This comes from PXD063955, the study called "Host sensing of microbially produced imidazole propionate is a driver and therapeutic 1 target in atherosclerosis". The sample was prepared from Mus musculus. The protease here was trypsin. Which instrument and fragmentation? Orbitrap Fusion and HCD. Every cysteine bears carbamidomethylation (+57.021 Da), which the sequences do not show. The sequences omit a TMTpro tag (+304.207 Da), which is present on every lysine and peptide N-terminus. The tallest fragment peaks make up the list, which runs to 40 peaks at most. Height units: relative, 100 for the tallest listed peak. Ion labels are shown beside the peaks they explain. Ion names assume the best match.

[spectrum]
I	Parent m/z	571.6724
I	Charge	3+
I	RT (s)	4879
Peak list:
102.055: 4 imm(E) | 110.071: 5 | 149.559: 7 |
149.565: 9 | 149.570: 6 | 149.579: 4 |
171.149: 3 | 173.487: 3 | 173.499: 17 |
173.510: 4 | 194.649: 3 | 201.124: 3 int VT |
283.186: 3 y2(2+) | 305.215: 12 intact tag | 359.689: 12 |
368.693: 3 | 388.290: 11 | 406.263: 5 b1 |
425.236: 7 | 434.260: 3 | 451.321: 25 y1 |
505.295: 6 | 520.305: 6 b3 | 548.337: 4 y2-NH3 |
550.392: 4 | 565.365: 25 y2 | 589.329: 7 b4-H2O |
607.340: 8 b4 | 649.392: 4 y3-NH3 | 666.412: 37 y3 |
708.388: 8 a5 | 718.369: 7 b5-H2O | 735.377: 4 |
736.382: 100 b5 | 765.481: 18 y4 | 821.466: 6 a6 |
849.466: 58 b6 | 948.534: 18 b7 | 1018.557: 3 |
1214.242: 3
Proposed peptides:
1. TGGSEIVVTNK | confident
Calculated monoisotopic mass: 1711.9965 Da | Precursor error: -0.7 ppm | Share of listed intensity explained: 75% | Bonds covered: 9 of 10 | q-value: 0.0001 | Protein: E3 ubiquitin-protein ligase NEDD4 (Nedd4, P46935) | Protein's organism: Mus musculus | Residues whose order the peaks leave open: none